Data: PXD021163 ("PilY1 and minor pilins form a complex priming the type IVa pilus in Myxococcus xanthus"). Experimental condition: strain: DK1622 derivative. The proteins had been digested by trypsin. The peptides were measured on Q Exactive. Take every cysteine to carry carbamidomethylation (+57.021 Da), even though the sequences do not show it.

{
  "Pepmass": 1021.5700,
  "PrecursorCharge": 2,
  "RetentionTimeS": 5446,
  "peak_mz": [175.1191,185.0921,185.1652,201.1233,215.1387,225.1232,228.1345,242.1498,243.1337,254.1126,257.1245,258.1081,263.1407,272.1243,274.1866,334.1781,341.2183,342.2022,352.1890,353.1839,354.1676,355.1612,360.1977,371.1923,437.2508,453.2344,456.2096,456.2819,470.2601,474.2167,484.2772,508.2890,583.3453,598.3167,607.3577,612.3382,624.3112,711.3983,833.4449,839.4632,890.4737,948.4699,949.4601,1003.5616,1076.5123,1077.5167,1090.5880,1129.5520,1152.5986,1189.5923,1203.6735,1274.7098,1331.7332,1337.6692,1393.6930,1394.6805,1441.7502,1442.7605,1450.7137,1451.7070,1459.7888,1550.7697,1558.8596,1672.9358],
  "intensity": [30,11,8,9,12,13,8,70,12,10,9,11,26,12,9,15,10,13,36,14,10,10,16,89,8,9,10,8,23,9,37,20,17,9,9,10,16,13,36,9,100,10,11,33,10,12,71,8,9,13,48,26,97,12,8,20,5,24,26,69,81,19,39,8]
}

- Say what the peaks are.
  175.1191 = y1+, 274.1866 = y2+, 437.2508 = y3+, 508.2890 = y4+, 607.3577 = y5+, 833.4449 = y7+, 890.4737 = y8+, 1003.5616 = y9+, 1090.5880 = y10+, 1203.6735 = y11+, 1274.7098 = y12+, 1331.7332 = y13+, 1459.7888 = y14+, 1558.8596 = y15+, 242.1498 = b2+, 371.1923 = b3+, 484.2772 = b4+, 583.3453 = b5+, 711.3983 = b6+, 839.4632 = b8+, 1442.7605 = y14-NH3+, 225.1232 = b2-NH3+, 353.1839 = b3-H2O+, 354.1676 = b3-NH3+, 456.2819 = a4+, 201.1233 = internal LS, 215.1387 = internal EL-CO, 228.1345 = internal VQ, 243.1337 = internal EL, 257.1245 = internal QGA, 258.1081 = internal QE, 263.1407 = internal YV, 334.1781 = internal VAY, 341.2183 = internal LVQ, 342.2022 = internal ELV, 470.2601 = internal QELV

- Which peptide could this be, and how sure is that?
    LQELVQGALSLGPEVAYVR (very high)
Another precursor seems to contribute: TTSTTVGGFLQDSWSIANR (2+, m/z 1021.00): 360.1977 = y3+, 1076.5123 = y9+, 1189.5923 = y10+, 1393.6930 = y12+, 1450.7137 = y13+